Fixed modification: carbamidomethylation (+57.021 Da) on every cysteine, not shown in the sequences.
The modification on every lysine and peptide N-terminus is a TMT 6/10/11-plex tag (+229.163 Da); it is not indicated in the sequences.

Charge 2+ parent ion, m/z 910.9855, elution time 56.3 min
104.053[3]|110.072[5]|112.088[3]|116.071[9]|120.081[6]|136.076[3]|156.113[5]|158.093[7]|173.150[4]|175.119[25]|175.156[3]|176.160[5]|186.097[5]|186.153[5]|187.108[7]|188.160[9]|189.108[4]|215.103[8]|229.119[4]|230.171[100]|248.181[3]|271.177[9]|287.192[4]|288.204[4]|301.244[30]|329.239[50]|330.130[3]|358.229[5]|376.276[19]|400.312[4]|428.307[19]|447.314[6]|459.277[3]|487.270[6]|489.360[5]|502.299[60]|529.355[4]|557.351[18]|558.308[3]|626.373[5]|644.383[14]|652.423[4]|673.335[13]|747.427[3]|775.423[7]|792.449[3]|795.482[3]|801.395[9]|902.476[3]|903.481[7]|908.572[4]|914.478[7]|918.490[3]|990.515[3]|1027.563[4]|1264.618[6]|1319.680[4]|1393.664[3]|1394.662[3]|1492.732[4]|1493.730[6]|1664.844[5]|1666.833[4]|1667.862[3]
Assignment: VVESMQSTLDAE[Methyl]IR - 90%
Modifications: methylation on E12
Chemical formula: C74[13C]4H134N19[15N]O27S
Precursor mass error: +0.7 ppm
Intensity explained: 71%
Precursor neutral mass: 1819.956 Da
Peak identities: imm M (104.05); imm R-NH3 (112.09); y1-NH3 (158.09); y1 (175.12); internal AE[Methyl]-CO (187.11); internal AE[Methyl] (215.10); internal VE (229.12); cleaved tag (230.17); y2-NH3 (271.18); y2 (288.20); a1 (301.24); b1 (329.24); internal DAE[Methyl] (330.13); a2 (400.31); b2 (428.31); y4 (502.30); a3 (529.36); b3 (557.35); b4-H2O (626.37); b4 (644.38); a5 (747.43); b5 (775.42); precursor-NH3 2+ (902.48); b6 (903.48); y8 (918.49); b7 (990.52); y11 (1264.62); b10 (1319.68); y12 (1393.66); y12 M+1 (1394.66); y13 (1492.73); y13 M+1 (1493.73)

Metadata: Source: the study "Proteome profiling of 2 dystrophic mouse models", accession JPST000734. Source species: Mus musculus. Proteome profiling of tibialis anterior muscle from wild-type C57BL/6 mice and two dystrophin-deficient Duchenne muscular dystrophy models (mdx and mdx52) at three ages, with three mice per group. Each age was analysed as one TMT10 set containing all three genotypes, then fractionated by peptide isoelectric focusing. Experimental condition: strain: C57BL/6 background; material: tibialis anterior muscle; health: mixed: healthy and Duchenne muscular dystrophy models; time: 16 weeks of age; multiplexed genotypes: wild type, mdx, mdx52 (3 mice each); fraction: IEF fraction 37. Cleaved with trypsin. How were the spectra acquired? On Q Exactive, using HCD.